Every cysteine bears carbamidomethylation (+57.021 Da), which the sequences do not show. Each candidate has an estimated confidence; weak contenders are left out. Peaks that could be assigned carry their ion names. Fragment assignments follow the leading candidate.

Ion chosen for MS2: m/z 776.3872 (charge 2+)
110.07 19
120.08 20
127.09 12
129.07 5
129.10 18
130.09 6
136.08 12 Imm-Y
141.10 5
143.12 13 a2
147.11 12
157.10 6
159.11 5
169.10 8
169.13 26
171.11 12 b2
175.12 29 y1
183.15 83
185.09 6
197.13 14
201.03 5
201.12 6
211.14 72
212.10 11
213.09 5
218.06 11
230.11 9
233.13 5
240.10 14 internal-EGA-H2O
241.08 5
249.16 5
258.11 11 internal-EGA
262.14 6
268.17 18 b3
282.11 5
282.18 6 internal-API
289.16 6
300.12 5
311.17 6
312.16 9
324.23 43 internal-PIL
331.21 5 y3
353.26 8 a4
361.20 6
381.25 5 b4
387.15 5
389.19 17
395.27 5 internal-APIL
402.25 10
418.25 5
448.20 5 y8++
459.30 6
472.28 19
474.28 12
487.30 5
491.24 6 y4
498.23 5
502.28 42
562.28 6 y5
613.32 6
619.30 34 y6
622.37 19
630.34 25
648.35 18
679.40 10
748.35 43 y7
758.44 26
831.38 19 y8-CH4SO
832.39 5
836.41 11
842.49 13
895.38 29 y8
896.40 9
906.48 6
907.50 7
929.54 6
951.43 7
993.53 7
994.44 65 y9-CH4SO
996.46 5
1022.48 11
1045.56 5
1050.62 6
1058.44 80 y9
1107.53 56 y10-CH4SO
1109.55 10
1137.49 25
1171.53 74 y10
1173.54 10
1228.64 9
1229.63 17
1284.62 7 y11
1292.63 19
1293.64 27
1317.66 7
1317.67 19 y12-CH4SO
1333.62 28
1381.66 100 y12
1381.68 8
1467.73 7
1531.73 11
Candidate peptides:
* VAPILYM(ox)EGACGVR (confidence 0.99)
Calculated mass: 1550.7585 Da
Precursor mass error: +0.9 ppm
Share of listed intensity explained: 44%
Bonds covered: 11 of 13
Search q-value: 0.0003
Residues whose order the peaks leave open: V1-A2, G12-V13

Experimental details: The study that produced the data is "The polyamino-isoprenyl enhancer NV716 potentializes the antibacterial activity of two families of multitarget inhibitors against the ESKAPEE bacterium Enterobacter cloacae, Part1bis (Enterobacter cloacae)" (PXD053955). This one is from Enterobacter cloacae. Recorded for this sample: strain: ATCC 23355; material: cell lysate; extract: streptavidin enrichment of click-labelled proteins. The protease here was trypsin. MS instrument: Q Exactive Plus. These are deconvoluted peaks, so an ion of higher charge, the precursor included, can appear at its 1+ m/z.